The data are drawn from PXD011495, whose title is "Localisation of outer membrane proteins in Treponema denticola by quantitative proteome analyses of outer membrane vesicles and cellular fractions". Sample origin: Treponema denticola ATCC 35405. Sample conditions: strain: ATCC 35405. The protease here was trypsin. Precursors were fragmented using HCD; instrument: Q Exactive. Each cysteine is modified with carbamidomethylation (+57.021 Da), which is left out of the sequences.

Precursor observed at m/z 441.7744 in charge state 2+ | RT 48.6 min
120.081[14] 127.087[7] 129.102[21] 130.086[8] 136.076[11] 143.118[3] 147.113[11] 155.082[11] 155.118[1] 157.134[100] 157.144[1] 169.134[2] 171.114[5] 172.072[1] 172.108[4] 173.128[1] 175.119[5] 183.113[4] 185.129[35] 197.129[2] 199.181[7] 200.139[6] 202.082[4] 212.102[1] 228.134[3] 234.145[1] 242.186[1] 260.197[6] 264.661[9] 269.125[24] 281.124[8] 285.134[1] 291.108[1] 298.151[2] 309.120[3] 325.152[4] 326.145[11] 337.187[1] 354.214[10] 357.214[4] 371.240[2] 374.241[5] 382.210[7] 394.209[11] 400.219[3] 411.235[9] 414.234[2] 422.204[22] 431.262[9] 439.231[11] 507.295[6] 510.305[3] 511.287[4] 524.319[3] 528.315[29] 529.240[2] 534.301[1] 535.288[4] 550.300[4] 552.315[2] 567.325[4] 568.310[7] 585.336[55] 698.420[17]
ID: ALIGPGNLK - 99%
Modified residues: none
Theoretical neutral mass: 881.5335 Da
Precursor mass error: +0.9 ppm
Cleavages seen: 7 of 8
Protein's organism: Treponema denticola
Precursor neutral mass: 881.534 Da
Order not fixed by the main ion series: A1-L2
Annotated peaks: 157.134 = a2 | 585.336 = y6 | 185.129 = b2 | 528.315 = y5 | 269.125 = internal PGN | 129.102 = y1-H2O | 698.420 = y7 | 155.082 = internal GP | 147.113 = y1 | 326.145 = internal GPGN | 264.661 = y5++ | 431.262 = y4 | 130.086 = y1-NH3 | 382.210 = internal PGNL | 568.310 = y6-NH3 | 127.087 = internal GP-CO | 200.139 = internal NL-CO | 260.197 = y2 | 171.114 = internal IG | 374.241 = y3 | 511.287 = y5-NH3 | 357.214 = y3-NH3 | 228.134 = internal NL | 143.118 = internal IG-CO | 414.234 = y4-NH3 | 242.186 = y2-H2O | 212.102 = internal GPG | 172.072 = internal GN